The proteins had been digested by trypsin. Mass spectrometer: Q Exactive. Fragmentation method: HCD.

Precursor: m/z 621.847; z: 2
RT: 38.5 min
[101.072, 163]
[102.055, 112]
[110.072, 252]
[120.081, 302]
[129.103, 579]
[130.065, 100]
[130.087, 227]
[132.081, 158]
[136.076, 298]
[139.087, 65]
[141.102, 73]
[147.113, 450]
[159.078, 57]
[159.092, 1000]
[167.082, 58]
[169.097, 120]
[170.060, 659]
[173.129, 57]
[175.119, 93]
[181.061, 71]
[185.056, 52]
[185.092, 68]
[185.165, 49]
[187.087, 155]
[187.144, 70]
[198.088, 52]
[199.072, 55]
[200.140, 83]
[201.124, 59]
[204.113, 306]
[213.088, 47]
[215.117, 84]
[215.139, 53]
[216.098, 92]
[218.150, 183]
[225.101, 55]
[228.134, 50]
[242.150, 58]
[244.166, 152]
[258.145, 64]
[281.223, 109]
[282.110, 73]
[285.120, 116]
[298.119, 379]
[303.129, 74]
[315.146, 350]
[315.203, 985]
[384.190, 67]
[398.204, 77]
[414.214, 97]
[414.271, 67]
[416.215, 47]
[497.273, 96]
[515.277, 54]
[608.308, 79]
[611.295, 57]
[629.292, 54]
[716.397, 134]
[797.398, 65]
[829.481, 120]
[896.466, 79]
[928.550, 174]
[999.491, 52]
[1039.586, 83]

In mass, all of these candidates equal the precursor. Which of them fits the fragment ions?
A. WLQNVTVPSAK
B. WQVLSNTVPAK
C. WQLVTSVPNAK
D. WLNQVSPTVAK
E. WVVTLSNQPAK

B (WQVLSNTVPAK). Ion matches (b and y): 2 for A, 9 for B, 5 for C, 4 for D and 3 for E.

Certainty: near certain
Peak annotations: 147.11 (y1 +K), 218.15 (y2 +A), 315.20 (y3 +P), 414.27 (y4 +V), 716.40 (y7 +SNT), 829.48 (y8 +L), 928.55 (y9 +V), 315.15 (b2 +WQ), 414.21 (b3 +V), 129.10 (y1-H2O), 130.09 (y1-NH3), 200.14 (y2-H2O), 201.12 (y2-NH3), 1039.59 (y10-NH3), 298.12 (b2-NH3), 141.10 (int PA-CO), 169.10 (int PA), 198.09 (int NT-H2O), 216.10 (int NT), 228.13 (int QV), 285.12 (int SNT-H2O), 303.13 (int SNT), 416.22 (int LSNT), 101.07 (imm(Q)), 159.09 (imm(W))